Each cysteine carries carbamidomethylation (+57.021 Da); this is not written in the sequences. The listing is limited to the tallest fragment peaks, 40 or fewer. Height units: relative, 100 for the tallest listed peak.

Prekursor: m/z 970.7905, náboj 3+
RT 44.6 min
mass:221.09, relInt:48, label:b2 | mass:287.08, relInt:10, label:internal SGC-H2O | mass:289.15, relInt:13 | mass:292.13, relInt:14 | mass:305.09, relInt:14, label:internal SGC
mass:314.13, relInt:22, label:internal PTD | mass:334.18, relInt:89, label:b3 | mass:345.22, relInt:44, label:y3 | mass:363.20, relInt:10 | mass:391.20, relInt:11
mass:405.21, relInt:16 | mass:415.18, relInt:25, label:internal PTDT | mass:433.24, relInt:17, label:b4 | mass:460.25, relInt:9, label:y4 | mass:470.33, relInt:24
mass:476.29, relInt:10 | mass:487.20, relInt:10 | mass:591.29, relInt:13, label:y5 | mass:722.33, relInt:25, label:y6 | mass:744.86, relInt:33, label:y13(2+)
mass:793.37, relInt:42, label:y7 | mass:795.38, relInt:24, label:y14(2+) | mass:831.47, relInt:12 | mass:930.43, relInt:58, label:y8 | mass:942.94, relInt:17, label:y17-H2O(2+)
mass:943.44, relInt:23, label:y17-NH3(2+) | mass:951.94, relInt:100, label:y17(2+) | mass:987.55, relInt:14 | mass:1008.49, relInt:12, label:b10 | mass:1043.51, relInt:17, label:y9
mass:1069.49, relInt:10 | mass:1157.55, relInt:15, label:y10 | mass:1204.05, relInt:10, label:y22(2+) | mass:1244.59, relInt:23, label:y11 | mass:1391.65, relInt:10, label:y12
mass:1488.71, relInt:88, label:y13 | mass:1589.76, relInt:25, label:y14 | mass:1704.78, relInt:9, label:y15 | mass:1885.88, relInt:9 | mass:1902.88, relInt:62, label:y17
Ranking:
  GYIVASGCSLPTDTPFSNIHAMMDAVR | 99%
Modifications: only the fixed ones | Formula: C125H196N34O40S3 | Calculated monoisotopic mass: 2909.3510 Da | Precursor error: -0.5 ppm | Backbone bonds with an ion: 18 of 26 | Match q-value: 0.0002 | Protein: Methyltransferase MtaA/CmuA family (Cthe_2785, A3DJ55) | Residues: 314-340 | Organism: Acetivibrio thermocellus | Precursor neutral mass: 2909.350 Da

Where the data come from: Proteins were subjected to digestion with trypsin. Spectra were recorded on Q Exactive using HCD fragmentation.